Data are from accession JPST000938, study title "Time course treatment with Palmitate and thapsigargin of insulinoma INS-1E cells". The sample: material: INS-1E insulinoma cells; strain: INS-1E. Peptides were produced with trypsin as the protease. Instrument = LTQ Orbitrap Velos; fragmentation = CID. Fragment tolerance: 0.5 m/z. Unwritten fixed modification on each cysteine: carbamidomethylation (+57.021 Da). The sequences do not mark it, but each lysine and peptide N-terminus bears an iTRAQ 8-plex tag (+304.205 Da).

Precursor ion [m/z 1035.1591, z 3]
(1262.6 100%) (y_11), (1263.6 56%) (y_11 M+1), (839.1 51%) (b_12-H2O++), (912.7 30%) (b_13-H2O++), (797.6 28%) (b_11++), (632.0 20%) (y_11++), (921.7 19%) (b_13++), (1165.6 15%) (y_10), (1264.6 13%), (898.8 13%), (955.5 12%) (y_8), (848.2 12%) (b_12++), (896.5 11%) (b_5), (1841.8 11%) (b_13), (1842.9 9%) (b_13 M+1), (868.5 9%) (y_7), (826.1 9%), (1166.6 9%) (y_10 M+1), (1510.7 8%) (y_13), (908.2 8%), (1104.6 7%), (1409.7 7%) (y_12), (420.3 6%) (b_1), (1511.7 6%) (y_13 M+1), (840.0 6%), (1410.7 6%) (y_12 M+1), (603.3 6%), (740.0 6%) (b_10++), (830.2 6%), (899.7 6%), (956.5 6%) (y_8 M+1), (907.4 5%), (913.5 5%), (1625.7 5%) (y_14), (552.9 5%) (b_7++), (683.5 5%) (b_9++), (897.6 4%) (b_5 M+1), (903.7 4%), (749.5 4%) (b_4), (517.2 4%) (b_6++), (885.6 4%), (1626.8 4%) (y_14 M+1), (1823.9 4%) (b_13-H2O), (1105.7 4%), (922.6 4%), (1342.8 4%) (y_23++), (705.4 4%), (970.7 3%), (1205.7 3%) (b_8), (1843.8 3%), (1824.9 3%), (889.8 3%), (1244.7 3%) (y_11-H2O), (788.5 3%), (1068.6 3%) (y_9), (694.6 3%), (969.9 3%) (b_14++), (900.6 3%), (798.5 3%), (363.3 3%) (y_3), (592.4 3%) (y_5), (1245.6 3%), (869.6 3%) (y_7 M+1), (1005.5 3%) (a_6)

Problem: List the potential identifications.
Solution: DSNQFHATCLDTFPPISYLNDTSR
ID confidence: 0.99